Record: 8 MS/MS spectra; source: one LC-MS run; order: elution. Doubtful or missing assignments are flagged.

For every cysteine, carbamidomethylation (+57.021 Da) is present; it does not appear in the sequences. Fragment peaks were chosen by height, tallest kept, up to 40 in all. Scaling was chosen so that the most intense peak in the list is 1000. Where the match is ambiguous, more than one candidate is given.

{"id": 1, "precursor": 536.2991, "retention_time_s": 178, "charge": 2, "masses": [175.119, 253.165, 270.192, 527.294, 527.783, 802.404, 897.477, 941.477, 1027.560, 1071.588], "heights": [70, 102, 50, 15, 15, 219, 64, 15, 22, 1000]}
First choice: LRPTVTNDR
How sure: good
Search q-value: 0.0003
Fragment assignments:
175.119,y1
253.165,b2-NH3
270.192,b2
527.294,p-H2O++
527.783,p-NH3++
802.404,y7
897.477,b8
941.477,y8-NH3
1071.588,p

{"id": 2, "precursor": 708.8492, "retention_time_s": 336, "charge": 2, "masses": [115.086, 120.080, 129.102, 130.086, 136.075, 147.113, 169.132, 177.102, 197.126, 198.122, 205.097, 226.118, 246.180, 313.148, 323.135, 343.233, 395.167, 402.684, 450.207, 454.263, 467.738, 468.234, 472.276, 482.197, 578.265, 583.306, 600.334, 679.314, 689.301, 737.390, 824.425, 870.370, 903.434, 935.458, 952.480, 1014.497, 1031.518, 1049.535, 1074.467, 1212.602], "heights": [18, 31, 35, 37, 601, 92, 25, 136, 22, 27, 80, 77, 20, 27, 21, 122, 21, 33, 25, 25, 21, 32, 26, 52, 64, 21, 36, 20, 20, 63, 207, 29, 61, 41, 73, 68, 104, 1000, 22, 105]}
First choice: GFYPQSHQEPVK
How sure: firm
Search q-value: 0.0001
Fragment assignments:
120.080,imm(F)
129.102,y1-H2O
130.086,y1-NH3
136.075,imm(Y)
147.113,y1
169.132,internal PV-CO
177.102,a2
197.126,internal PV
198.122,internal PQ-CO
205.097,b2
226.118,internal PQ
246.180,y2
313.148,internal PQS
343.233,y3
395.167,internal HQE
450.207,internal PQSH
454.263,y4-H2O
467.738,y8-H2O++
468.234,y8-NH3++
472.276,y4
482.197,internal SHQE
578.265,internal PQSHQ
583.306,y5-NH3
600.334,y5
737.390,y6
824.425,y7
935.458,y8-NH3
952.480,y8
1031.518,y9-H2O
1049.535,y9
1074.467,b9
1212.602,y10

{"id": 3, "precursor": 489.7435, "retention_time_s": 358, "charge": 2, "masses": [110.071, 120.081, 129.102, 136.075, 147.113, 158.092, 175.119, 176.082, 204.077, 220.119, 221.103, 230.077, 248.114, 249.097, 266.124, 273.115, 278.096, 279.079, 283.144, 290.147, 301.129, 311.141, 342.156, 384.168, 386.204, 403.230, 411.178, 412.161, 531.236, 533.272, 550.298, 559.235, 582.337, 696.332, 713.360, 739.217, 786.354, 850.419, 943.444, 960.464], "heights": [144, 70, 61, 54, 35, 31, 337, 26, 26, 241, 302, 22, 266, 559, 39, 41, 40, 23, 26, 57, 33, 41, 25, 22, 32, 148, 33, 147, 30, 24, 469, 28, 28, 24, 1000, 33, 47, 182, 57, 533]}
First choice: QHYFIDR
How sure: firm
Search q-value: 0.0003
Fragment assignments:
110.071,imm(H)
120.081,imm(F)
136.075,imm(Y)
158.092,y1-NH3
175.119,y1
248.114,b2-H2O
249.097,b2-NH3
266.124,b2
283.144,internal YF-CO
290.147,y2
301.129,internal HY
311.141,internal YF
386.204,y3-NH3
403.230,y3
411.178,b3-H2O
412.161,b3-NH3
533.272,y4-NH3
550.298,y4
559.235,b4-NH3
696.332,y5-NH3
713.360,y5
786.354,b6-H2O
850.419,y6

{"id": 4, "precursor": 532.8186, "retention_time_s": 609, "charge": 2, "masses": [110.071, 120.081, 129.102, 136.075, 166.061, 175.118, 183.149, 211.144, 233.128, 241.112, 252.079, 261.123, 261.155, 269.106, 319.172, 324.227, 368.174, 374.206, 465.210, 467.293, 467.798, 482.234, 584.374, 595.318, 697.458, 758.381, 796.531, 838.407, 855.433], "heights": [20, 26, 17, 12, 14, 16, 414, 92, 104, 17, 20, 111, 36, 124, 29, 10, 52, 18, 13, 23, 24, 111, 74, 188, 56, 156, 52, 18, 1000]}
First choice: MHVLPLIGGK
How sure: firm
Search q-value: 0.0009
Fragment assignments:
110.071,imm(H)
129.102,y1-H2O
241.112,a2
261.155,y3
269.106,b2
368.174,b3
467.293,y9++
467.798,y9++ iso1
584.374,y6
697.458,y7
796.531,y8

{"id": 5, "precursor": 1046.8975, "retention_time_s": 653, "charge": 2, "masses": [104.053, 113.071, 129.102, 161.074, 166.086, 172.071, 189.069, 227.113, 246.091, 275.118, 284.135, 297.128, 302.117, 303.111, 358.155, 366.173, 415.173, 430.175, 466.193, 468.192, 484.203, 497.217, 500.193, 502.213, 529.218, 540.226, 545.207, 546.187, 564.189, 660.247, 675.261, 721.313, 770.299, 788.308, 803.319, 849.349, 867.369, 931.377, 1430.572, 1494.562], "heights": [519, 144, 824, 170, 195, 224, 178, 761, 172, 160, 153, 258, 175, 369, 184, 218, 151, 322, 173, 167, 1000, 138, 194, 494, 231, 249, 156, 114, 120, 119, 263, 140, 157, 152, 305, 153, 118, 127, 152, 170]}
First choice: EEKDPGM(ox)GAM(ox)GGMGGGMGGGMF
How sure: tentative
Also possible: EEKDPGM(ox)GAMGGM(ox)GGGMGGGMF, speculative
Fragment assignments, taking the likeliest candidate:
104.053,imm(M)
166.086,y1
172.071,internal GGG
246.091,internal GGM
297.128,y2
302.117,internal PGM(ox)
303.111,internal GGMG
430.175,internal PGM(ox)GA
468.192,y5
484.203,b4-H2O
502.213,b4
770.299,y9
803.319,b7
931.377,b9
1430.572,b16-CH4SO
1494.562,b16

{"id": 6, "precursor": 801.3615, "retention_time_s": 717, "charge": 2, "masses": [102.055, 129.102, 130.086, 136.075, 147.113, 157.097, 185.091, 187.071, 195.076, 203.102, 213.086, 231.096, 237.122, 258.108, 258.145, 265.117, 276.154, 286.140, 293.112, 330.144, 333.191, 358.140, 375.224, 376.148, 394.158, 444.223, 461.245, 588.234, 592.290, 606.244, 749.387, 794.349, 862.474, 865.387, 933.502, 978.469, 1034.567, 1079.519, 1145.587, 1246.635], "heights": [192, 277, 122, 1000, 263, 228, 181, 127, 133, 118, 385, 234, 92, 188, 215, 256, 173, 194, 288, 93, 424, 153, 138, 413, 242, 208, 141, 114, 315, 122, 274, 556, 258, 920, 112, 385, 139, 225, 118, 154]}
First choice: ETYETLASDMQWK
How sure: firm
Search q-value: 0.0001
Fragment assignments:
102.055,a1
129.102,y1-H2O
130.086,y1-NH3
136.075,imm(Y)
147.113,y1
203.102,a2
213.086,b2-H2O
231.096,b2
237.122,internal TY-CO
265.117,internal TY
293.112,internal YE
333.191,y2
376.148,b3-H2O
394.158,b3
444.223,y3-NH3
461.245,y3
592.290,y4
606.244,b5-H2O
794.349,y6
865.387,y7
978.469,y8
1079.519,y9

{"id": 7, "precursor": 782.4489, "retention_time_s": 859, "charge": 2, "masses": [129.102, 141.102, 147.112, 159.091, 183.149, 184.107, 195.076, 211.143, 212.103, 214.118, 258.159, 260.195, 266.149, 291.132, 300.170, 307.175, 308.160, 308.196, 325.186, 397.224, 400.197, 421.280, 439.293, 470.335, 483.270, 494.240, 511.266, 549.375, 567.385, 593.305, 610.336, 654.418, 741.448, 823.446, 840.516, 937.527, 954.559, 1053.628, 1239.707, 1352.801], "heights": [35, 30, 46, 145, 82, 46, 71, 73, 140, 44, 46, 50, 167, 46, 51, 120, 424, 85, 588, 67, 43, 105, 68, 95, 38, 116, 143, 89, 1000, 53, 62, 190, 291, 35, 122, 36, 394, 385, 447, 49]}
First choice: NPIWVNVSSPPLLK
How sure: firm
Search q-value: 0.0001
Fragment assignments:
129.102,y1-H2O
147.112,y1
159.091,imm(W)
183.149,internal PI-CO
184.107,a2
195.076,b2-NH3
211.143,internal PI
212.103,b2
214.118,internal VN
260.195,y2
300.170,internal IW
307.175,b3-H2O
308.160,b3-NH3
308.196,internal PPL
325.186,b3
397.224,internal PIW
400.197,internal WVN
421.280,internal PPLL
470.335,y4
483.270,a4
494.240,b4-NH3
511.266,b4
567.385,y5
593.305,b5-NH3
610.336,b5
654.418,y6
741.448,y7
823.446,b7
840.516,y8
937.527,y9-NH3
954.559,y9
1053.628,y10
1239.707,y11
1352.801,y12

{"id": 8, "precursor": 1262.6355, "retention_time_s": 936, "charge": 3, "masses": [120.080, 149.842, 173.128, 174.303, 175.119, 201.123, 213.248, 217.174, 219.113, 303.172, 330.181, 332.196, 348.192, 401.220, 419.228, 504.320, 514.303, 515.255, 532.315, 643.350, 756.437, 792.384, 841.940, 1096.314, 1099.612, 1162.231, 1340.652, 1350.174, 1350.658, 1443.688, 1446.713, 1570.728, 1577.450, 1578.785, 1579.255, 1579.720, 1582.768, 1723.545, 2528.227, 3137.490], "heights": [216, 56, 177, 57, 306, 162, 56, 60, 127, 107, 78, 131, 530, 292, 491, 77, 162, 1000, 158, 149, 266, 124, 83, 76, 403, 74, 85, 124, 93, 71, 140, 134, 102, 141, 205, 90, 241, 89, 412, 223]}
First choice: SLFALVGTNGQGIGTSSLSQWVHACDTLELKPQDR
How sure: good
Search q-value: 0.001
Fragment assignments:
120.080,imm(F)
173.128,a2
175.119,y1
201.123,b2
219.113,internal FA
330.181,b3-H2O
332.196,internal LFA
348.192,b3
401.220,b4-H2O
419.228,b4
504.320,a5
514.303,b5-H2O
515.255,y4
532.315,b5
643.350,y5
756.437,y6
1099.612,y9
1340.652,y24-H2O++
1582.768,y13
2528.227,y22
3137.490,y29-H2O

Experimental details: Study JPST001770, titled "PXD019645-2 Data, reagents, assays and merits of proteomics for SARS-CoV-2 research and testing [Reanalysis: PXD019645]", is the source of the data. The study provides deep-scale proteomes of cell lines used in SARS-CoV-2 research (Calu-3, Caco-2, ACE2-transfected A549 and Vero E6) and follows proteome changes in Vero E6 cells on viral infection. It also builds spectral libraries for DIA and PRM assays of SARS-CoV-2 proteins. Cleaved with trypsin. Acquisition was done on Orbitrap Fusion Lumos.